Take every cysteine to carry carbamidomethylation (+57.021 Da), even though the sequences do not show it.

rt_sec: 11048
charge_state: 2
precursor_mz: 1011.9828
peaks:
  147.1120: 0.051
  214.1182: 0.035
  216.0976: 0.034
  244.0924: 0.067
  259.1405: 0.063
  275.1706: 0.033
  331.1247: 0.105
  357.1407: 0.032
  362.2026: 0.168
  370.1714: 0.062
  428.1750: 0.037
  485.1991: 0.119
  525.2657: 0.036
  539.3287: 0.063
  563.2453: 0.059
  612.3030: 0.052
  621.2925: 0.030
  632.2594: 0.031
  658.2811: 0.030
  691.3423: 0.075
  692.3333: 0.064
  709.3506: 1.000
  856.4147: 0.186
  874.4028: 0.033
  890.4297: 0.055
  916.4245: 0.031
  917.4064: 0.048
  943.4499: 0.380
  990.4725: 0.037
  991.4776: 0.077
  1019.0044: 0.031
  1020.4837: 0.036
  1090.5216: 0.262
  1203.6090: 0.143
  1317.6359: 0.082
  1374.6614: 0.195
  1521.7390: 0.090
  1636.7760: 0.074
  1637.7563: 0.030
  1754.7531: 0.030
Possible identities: {"(+43.01)-KSQDFGNLFSFPSYSQK": "99%"}
Monoisotopic mass: 2021.9483 Da; Matched intensity: 86%; Cleavages seen: 15 of 16; From protein: DNA topoisomerase 2-beta (TOP2B, Q02880); Precursor neutral mass: 2021.951 Da; Residues whose order the peaks leave open: K1-S2
Annotated peaks:
y1: 147.1120
y2: 275.1706
y3: 362.2026
y4: 525.2657
y5: 612.3030
y6: 709.3506
y7: 856.4147
y8: 943.4499
y9: 1090.5216
y10: 1203.6090
y11: 1317.6359
y12: 1374.6614
y13: 1521.7390
y14: 1636.7760
b2: 259.1405
y6-18: 691.3423
y6-17: 692.3333
y15-17^2: 874.4028
b3-17: 370.1714
b4-17: 485.1991
b5-17: 632.2594
b8-17: 916.4245
internal-SQ: 216.0976
internal-QD: 244.0924
internal-SQD: 331.1247
internal-PSYSQ: 563.2453

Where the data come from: The sample is from Homo sapiens. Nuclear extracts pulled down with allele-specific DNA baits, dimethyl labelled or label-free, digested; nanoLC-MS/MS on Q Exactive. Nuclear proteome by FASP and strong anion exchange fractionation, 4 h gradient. Conditions of this sample: strain: LoVo. The peptides result from digestion with trypsin. Fragmentation by HCD.